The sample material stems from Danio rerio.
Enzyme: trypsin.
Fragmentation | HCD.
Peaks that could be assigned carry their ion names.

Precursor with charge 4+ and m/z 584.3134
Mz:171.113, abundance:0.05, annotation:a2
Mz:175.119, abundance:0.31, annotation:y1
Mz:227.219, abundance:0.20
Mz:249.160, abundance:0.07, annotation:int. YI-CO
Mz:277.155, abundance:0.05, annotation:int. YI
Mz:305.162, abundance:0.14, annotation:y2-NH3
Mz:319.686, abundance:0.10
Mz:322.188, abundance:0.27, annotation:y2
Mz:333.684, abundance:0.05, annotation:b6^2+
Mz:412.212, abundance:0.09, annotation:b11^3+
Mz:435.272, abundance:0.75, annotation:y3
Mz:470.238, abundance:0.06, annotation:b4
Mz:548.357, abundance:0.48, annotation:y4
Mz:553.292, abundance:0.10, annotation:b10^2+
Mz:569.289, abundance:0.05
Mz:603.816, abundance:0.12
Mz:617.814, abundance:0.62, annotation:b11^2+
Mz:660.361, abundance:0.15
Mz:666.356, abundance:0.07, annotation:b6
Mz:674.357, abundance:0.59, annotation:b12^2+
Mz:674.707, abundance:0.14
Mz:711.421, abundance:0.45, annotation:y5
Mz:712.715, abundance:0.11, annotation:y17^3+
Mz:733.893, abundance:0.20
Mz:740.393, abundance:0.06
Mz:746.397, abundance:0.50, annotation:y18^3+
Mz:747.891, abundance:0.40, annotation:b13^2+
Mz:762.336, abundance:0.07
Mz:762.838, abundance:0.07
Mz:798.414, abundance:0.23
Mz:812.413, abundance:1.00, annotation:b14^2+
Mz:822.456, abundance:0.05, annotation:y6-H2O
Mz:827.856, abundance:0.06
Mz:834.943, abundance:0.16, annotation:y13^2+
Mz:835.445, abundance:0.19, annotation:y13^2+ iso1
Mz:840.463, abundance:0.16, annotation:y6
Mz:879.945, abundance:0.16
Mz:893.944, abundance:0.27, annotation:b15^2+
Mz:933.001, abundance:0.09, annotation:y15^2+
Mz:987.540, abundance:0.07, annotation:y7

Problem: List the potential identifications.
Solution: PTDRPVPARDEIFEYIIFR
Conf.: 99%
Competing matches: none found

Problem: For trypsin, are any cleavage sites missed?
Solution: The sequence shows 1: after R9.

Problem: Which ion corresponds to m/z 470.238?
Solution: Peak at m/z 470.238, assigned b4: the first 4 residues (PTDR), charge 1+.

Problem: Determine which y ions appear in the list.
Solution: y1, y2, y3, y4, y5, y6, y7, y13, y15, y17 and y18.